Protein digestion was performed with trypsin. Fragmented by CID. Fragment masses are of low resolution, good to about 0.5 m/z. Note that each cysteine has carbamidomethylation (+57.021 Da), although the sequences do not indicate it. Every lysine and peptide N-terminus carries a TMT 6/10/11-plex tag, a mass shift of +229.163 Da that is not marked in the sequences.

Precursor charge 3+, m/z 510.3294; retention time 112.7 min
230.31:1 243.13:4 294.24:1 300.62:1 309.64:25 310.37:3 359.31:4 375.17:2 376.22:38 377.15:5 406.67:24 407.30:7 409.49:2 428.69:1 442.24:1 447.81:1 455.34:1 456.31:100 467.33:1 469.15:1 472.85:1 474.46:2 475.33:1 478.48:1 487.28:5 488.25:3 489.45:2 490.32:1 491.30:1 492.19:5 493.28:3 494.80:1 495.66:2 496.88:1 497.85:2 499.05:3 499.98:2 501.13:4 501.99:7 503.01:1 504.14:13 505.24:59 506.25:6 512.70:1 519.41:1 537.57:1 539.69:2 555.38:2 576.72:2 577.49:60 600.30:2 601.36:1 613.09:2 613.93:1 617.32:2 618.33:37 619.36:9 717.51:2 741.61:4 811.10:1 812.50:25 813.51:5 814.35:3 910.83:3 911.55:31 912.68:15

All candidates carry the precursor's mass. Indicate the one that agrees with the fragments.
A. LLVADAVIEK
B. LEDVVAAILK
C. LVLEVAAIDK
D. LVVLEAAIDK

The peptide is LLVADAVIEK (A).

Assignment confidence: 0.98
What each peak is:
- 309.64: y3^2+
- 376.22: y1
- 377.15: y1 isotope
- 406.67: b6^2+
- 456.31: b2 or b7^2+
- 487.28: y2-H2O
- 505.24: y2
- 506.25: y2 isotope
- 577.49: b9^2+
- 600.30: y3-H2O
- 601.36: y3-H2O isotope
- 618.33: y3
- 619.36: y3 isotope
- 717.51: y4
- 812.50: b6
- 813.51: b6 isotope
- 911.55: b7
- 912.68: b7 isotope